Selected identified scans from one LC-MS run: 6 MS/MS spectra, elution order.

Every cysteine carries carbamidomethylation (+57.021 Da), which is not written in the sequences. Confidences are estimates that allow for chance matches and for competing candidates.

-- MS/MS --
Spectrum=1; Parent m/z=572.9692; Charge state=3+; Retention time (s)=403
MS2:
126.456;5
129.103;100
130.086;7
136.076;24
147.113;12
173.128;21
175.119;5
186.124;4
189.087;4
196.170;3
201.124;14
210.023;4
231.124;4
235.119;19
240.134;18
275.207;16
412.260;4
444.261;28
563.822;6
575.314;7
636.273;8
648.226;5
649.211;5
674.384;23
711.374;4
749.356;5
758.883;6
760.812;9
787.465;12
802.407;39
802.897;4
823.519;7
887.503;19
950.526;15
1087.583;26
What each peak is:
129.10,y1-H2O
130.09,y1-NH3
136.08,imm Y
147.11,y1
173.13,a2
186.12,internal GK
201.12,b2
275.21,y2
575.31,y5
674.38,y6
749.36,b7-H2O
758.88,y13²⁺
787.47,y7
802.41,y14²⁺
950.53,y8
1087.58,y9
Proposed peptide: LSEDGKHYIVNGEKK, probability 0.99
Protein match: Cytochrome b5 heme-binding domain-containing protein (SMACR_08743, A0A8S9A0V0); Observed mass: 1715.886 Da; Order not shown by the fragments: E3-K6, N11-E13

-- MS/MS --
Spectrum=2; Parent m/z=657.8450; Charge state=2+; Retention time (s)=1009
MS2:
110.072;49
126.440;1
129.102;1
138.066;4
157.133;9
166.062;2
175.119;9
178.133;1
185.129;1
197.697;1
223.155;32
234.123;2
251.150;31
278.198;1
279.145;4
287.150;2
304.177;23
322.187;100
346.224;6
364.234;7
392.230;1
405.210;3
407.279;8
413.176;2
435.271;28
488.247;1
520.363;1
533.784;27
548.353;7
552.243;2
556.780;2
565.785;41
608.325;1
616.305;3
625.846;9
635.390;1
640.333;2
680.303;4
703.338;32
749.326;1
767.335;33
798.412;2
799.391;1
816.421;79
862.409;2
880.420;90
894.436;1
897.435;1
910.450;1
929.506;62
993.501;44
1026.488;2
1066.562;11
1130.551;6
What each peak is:
110.07,imm H
157.13,a2
175.12,y1
185.13,b2
223.16,internal IH-CO
251.15,internal IH
304.18,b3-H2O
322.19,b3
364.23,internal IHI
405.21,y3
407.28,a4
435.27,b4
488.25,y8-H2O²⁺
520.36,a5
533.78,y9-CH4SO²⁺
548.35,b5
552.24,y4
556.78,y9-H2O²⁺
565.79,y9²⁺
616.31,y5-CH4SO
625.85,precursor-CH4SO²⁺
635.39,b6
680.30,y5
703.34,y6-CH4SO
749.33,y6-H2O
767.34,y6
816.42,y7-CH4SO
862.41,y7-H2O
880.42,y7
929.51,y8-CH4SO
993.50,y8
1066.56,y9-CH4SO
Proposed peptide: AIHIISQM[Oxidation]TER, probability 0.99
Protein match: SEC7 domain-containing protein (SMACR_03809, A0A8S9A345); Observed mass: 1313.675 Da; Order not shown by the fragments: A1-I2, T9-E10

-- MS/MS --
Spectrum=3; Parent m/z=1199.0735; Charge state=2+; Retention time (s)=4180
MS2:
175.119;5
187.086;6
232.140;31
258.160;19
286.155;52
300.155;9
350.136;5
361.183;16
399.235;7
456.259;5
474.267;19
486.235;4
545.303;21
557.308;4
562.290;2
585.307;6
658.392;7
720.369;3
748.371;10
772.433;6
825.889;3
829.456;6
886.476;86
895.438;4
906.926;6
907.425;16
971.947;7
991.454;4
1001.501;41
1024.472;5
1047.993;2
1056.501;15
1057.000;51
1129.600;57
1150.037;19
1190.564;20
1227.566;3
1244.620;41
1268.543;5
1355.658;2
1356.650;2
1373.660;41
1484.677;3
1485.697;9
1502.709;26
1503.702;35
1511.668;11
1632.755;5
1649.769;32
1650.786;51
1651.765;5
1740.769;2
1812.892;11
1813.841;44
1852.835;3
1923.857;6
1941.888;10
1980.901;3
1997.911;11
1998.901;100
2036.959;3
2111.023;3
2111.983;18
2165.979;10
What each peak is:
175.12,y1
232.14,y2
258.16,a2
286.16,b2
300.16,internal LGE
350.14,internal GEY
361.18,y3
399.24,b3
456.26,b4
474.27,y4
486.24,internal WLGE
545.30,y5
557.31,a5
585.31,b5
658.39,y6
720.37,a6
748.37,b6
772.43,y7
829.46,y8
886.48,y9
895.44,b7
906.93,y16²⁺
991.45,y18-NH3²⁺
1001.50,y10
1024.47,b8
1047.99,y19-NH3²⁺
1056.50,y19²⁺
1129.60,y11
1190.56,precursor-NH3²⁺
1244.62,y12
1268.54,b10
1355.66,y13-H2O
1356.65,y13-NH3
1373.66,y13
1484.68,y14-H2O
1485.70,y14-NH3
1502.71,y14
1503.70,y14+i
1511.67,b12
1632.76,y15-NH3
1649.77,y15
1852.84,b16
1923.86,b17
1941.89,y17
1980.90,y18-H2O
1998.90,y18
2036.96,b18
2111.98,y19
2165.98,b19
Proposed peptide: VWLGEYFEEDKDGGNLALEGR, probability 0.99
Protein match: Phosphoketolase (SMACR_06396, A0A8S8ZI62); Observed mass: 2396.132 Da; Order not shown by the fragments: V1-W2

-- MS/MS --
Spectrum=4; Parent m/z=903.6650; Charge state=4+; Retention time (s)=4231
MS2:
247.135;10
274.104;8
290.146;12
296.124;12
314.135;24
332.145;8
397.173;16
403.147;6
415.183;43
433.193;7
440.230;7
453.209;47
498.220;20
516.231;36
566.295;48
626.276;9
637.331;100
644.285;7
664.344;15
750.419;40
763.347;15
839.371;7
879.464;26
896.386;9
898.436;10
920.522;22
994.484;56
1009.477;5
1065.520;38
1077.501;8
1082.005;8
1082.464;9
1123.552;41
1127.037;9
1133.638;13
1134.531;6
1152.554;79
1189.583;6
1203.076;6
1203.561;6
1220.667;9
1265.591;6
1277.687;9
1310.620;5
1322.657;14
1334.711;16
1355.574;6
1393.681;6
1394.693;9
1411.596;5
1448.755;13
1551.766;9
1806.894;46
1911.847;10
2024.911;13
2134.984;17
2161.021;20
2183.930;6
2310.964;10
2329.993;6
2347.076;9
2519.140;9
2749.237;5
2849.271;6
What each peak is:
274.10,internal SAD
290.15,y2
314.14,b3-H2O
332.15,b3
403.15,internal SADE
415.18,b4-H2O
433.19,b4
440.23,y7²⁺
453.21,y3
516.23,b5-H2O
566.30,y4
637.33,y5
644.29,b6-H2O
750.42,y6
763.35,b7
879.46,y7
994.48,y8
1065.52,y9
1152.55,y10
1322.66,y12
1551.77,y15
2161.02,y21
2329.99,b23-NH3
2347.08,y22
Proposed peptide: [Acetyl]-TSTTTQTTETNGWGQEASHSAAGISADEIALYDR, probability 0.99
Protein match: Ubiquitin-like 1-activating enzyme E1A (spd1, A0A8S8ZGK6); Observed mass: 3610.631 Da; Order not shown by the fragments: T1-T3, T5-T7, T8-G12, G14-H19, S20-A22, G23-I24, D33-R34
Apparently also in the isolation window: VFLNGGSGGVGSFGIQIAK/2 at m/z 904.49, with y9 920.52, y12 1133.64, y13 1220.67, y14 1277.69, y15 1334.71, y16 1448.76

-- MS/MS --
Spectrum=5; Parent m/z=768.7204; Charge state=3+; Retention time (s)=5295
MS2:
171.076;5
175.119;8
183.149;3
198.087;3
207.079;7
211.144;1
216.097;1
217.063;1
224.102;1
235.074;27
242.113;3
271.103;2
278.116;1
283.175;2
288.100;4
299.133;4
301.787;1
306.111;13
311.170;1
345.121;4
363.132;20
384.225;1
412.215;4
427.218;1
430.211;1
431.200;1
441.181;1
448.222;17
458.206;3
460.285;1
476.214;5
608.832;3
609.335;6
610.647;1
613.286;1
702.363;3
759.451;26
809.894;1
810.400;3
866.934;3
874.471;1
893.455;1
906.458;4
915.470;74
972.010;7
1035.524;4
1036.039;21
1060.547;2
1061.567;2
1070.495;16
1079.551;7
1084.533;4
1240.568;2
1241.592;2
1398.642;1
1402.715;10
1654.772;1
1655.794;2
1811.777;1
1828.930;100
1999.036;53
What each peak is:
171.08,b2-CH4SO
175.12,y1
183.15,internal IP-CO
198.09,internal SAG-H2O
207.08,a2
211.14,internal IP
216.10,internal SAG
217.06,b2-H2O
235.07,b2
242.11,b3-CH4SO
278.12,a3
288.10,b3-H2O
299.13,b4-CH4SO
306.11,b3
345.12,b4-H2O
363.13,b4
412.22,b5-CH4SO
427.22,internal PLTD
448.22,a5
458.21,b5-H2O
460.29,y4
476.21,b5
608.83,y9²⁺
759.45,y6
809.89,y13²⁺
874.47,y7
906.46,y15-NH3²⁺
1035.52,y18²⁺
1060.55,y8
1402.72,y11
1828.93,y15
1999.04,y17
Proposed peptide: M[Oxidation]SAGIPLTDADRWDWLTALR, probability 0.99
Protein match: Gluconokinase (SMACR_04359, A0A8S8ZY25); Observed mass: 2303.139 Da; Order not shown by the fragments: M1-S2, P6-L7, T8-D9, A10-D11, W15-L16, T17-L19

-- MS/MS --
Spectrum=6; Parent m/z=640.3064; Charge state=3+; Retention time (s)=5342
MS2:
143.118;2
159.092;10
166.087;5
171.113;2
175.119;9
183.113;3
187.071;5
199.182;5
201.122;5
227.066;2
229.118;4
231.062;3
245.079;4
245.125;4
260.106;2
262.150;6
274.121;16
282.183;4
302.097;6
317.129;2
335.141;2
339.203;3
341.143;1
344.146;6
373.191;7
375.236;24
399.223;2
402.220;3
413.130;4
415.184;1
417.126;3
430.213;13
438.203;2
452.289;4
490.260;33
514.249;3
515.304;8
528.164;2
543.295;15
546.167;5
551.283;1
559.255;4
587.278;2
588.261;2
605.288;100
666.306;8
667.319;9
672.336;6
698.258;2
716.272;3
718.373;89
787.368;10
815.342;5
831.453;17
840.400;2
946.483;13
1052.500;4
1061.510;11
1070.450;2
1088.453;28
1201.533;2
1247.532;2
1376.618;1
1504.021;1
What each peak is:
143.12,internal GI-CO
171.11,internal GI
175.12,y1
183.11,internal LS-H2O
187.07,internal DA
201.12,internal LS
227.07,internal ED-H2O
229.12,internal DL
231.06,internal DD
245.08,internal ED
245.13,y2-NH3
260.11,internal CV
262.15,y2
274.12,b2
302.10,internal DAD
317.13,internal CVG
344.15,internal DDL
373.19,b3
375.24,y3
399.22,internal VGIE
402.22,a4
415.18,internal GIED
417.13,internal DADD
430.21,b4
490.26,y4
515.30,a5
543.30,b5
587.28,y5-H2O
588.26,y5-NH3
605.29,y5
672.34,b6
718.37,y6
787.37,b7
831.45,y7
840.40,b8-H2O
946.48,y8
1061.51,y9
1070.45,b10-H2O
1088.45,b10
1201.53,b11
1376.62,y12
Proposed peptide: LCVGIEDADDLIDDLSR, probability 0.99
Protein match: Cystathionine beta-lyase (SMACR_01824, A0A8S9A3J4); Observed mass: 1917.897 Da; Order not shown by the fragments: L1-C2

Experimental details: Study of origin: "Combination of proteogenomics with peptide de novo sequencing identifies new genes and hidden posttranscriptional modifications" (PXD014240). The sample is from Sordaria macrospora. Recorded for this sample: strain: R19027 (wild type); genotype: wild type; genome: PRJNA391581; material: mycelium; time: 7 days; medium: BMM liquid medium; method: trypsin digestion, pH 8. enzyme=trypsin.